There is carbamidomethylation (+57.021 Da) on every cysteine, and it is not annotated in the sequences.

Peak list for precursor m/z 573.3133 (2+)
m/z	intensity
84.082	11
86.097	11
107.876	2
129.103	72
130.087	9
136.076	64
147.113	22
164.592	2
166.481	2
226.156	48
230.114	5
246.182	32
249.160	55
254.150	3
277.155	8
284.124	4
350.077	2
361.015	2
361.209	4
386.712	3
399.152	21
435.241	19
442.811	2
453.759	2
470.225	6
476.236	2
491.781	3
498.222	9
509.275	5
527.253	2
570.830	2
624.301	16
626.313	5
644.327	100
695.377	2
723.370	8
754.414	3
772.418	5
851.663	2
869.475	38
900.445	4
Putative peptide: YLPKPADDVK - confident
Formula: C53H84N12O16
Monoisotopic mass: 1144.6128 Da
Precursor mass error: -0.7 ppm
Explained intensity: 92%
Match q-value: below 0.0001
Taxon: Gibberella zeae
Neutral mass: 1144.612 Da
Peak assignments:
immonium K-NH3	84.082
immonium L/I	86.097
y1-H2O	129.103
y1-NH3	130.087
immonium Y	136.076
y1	147.113
int(PK)	226.156
y2	246.182
a2	249.160
b2	277.155
int(PAD)	284.124
y3	361.209
y7 2+	386.712
int(PADD)	399.152
y8 2+	435.241
y4	476.236
y9 2+	491.781
int(PADDV)	498.222
int(PKPAD)	509.275
int(PKPADD)	624.301
y6-H2O	626.313
y6	644.327
y7-H2O	754.414
y7	772.418
y8	869.475
b8	900.445

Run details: Origin (species): Fusarium graminearum. Sample details: extract: stress granule-enriched fraction. Proteins were cut into peptides with trypsin. Spectra from Q Exactive.